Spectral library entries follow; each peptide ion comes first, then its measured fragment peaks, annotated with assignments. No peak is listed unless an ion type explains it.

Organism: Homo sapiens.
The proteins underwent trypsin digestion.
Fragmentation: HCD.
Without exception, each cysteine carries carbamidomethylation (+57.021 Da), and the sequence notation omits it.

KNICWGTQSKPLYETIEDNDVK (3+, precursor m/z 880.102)
183.1492 | 15.2 internal PL-CO
198.1244 | 9.5 internal SK-H2O
211.1441 | 16.9 internal PL
216.1342 | 13.8 internal SK
226.1172 | 20.7 b_2-NH3+
246.1801 | 64.0 y_2+
356.2300 | 15.1 b_3+
475.2450 | 19.7 y_4+
516.2650 | 15.6 b_4+
702.3347 | 22.4 b_5+
718.3514 | 52.1 y_12++
832.3949 | 14.4 y_7+
874.4177 | 17.0 parent-NH3+++
874.7509 | 47.7 parent-NH3+++ M+1
933.4496 | 24.2 y_8+
968.9872 | 14.5 y_17++
988.4635 | 24.9 b_8+
1061.9984 | 17.7 y_18++
1062.4996 | 75.2 y_9+
1075.4928 | 24.7 b_9+
1142.0375 | 19.3 y_19++
1197.0569 | 17.9 b_20++
1198.5594 | 19.5 y_20++
1225.5575 | 49.7 y_10+
1435.6875 | 100.0 y_12+
Est. probability: 0.99

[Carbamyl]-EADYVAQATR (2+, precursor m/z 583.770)
136.0754 | 36.2 immonium Y
145.0605 | 28.8 a_1+
173.0553 | 87.7 b_1+
173.0907 | 6.3 internal AT
175.1185 | 21.6 y_1+
187.0709 | 6.7 internal AD
200.1032 | 4.4 internal AQ
244.0925 | 15.0 b_2+
251.1022 | 7.0 internal DY-CO
276.1664 | 10.9 y_2+
279.0971 | 4.8 internal DY
330.1764 | 5.4 y_3-NH3+
341.1109 | 4.3 b_3-H2O+
347.2034 | 14.4 y_3+
350.1339 | 5.6 internal ADY
359.1187 | 45.2 b_3+
458.2357 | 4.2 y_4-NH3+
475.2616 | 18.7 y_4+
522.1820 | 12.9 b_4+
529.2736 | 4.0 y_5-NH3+
546.2983 | 100.0 y_5+
645.3663 | 71.1 y_6+
808.4304 | 50.8 y_7+
906.4211 | 4.6 y_8-NH3+
923.4576 | 32.6 y_8+
994.4917 | 42.7 y_9+
Est. probability: 0.99

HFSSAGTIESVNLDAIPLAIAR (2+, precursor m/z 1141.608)
110.0714 | 48.8 immonium H
120.0805 | 12.2 immonium F
175.1183 | 31.0 y_1+
246.1551 | 9.6 y_2+
257.1389 | 41.9 a_2+
285.1332 | 100.0 b_2+
359.2401 | 9.1 y_3+
372.1669 | 9.0 b_3+
530.2342 | 24.1 b_5+
587.2554 | 8.9 b_6+
640.4116 | 86.7 y_6+
688.3056 | 10.7 b_7+
756.3550 | 8.0 b_15-H2O++
801.3853 | 24.8 b_8+
824.5305 | 30.5 y_8+
930.4264 | 8.4 b_9+
939.5599 | 12.7 y_9+
1132.5984 | 34.8 parent-H2O++
1230.5530 | 10.6 b_12+
1352.7797 | 8.3 y_13+
1353.7814 | 10.4 y_13+ M+1
1458.6627 | 8.4 b_14+
1481.8099 | 27.8 y_14+
1642.7831 | 11.8 b_16+
1752.9753 | 8.5 y_17+
1911.0269 | 8.6 y_19+
Est. probability: 0.99

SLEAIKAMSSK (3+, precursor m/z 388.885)
129.1031 | 36.8 y_1-H2O+
130.0871 | 8.7 y_1-NH3+
147.1137 | 14.1 y_1+
173.0939 | 6.5 internal EA-CO
173.1296 | 100.0 a_2+
183.0774 | 3.4 internal EA-H2O
201.0883 | 8.2 internal EA
201.1246 | 15.3 b_2+
215.1404 | 4.7 internal LE-CO
216.1348 | 2.1 y_2-H2O+
234.1463 | 5.9 y_2+
242.1882 | 2.9 internal IK
243.1360 | 4.0 internal LE
314.1740 | 2.4 internal LEA
317.6669 | 2.4 y_6-NH3++
321.1788 | 9.0 y_3+
326.1798 | 7.3 y_6++
382.7229 | 5.4 y_7++
418.2443 | 9.8 y_8++
452.2188 | 7.3 y_4+
473.7580 | 27.8 y_9-H2O++
482.7630 | 17.3 y_9++
505.2440 | 3.1 y_5-H2O+
523.2581 | 23.4 y_5+
539.3051 | 2.7 y_10++
633.3426 | 2.8 y_6-H2O+
651.3532 | 21.0 y_6+
764.4385 | 6.8 y_7+
835.4735 | 2.9 y_8+
Est. probability: 0.99

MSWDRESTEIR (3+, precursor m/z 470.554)
159.0914 | 7.8 immonium W
175.1191 | 19.4 y_1+
191.0846 | 14.5 a_2+
219.0796 | 7.4 b_2+
288.2023 | 35.3 y_2+
399.2342 | 86.2 y_3-H2O+
445.7369 | 19.7 y_7++
503.2511 | 12.8 y_8++
596.2901 | 40.3 y_9++
630.8010 | 6.5 y_10-H2O++
639.8060 | 100.0 y_10++
Est. probability: 0.99